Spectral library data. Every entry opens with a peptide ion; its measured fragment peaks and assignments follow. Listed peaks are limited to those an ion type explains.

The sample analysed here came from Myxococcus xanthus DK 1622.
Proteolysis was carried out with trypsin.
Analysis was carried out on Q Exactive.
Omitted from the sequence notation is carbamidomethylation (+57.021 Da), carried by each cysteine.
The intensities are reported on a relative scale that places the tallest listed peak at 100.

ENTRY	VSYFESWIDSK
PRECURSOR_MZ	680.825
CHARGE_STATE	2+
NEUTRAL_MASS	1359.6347
MZ,Height,assignment
120.081,26.88,imm(F)
129.102,11.16,y1-H2O+
130.086,2.08,y1-NH3+
136.076,100.00,imm(Y)
147.113,7.39,y1+
159.092,3.36,imm(W)
159.113,23.91,a2+
169.097,1.85,b2-H2O+
187.108,15.20,b2+
216.134,1.90,y2-H2O+
223.107,12.35,internal SY-CO
229.118,2.18,internal ID
234.145,18.92,y2+
249.123,3.23,internal FE-CO
251.102,5.49,internal SY
274.119,6.56,internal SW
277.118,7.65,internal FE
283.144,18.02,internal YF-CO
311.138,7.69,internal YF
332.162,13.45,b3-H2O+
349.171,22.85,y3+
387.203,2.15,internal SWI
398.170,2.87,internal SYF
403.162,1.93,internal ESW
440.182,2.93,internal YFE
462.257,13.48,y4+
502.227,2.06,internal SWID
648.333,8.50,y5+
735.367,20.97,y6+
846.392,5.91,y7-H2O+
864.409,26.81,y7+
1011.477,25.37,y8+
1174.536,10.52,y9+
1261.566,10.30,y10+
//
Confidence in the match: near certain, 99%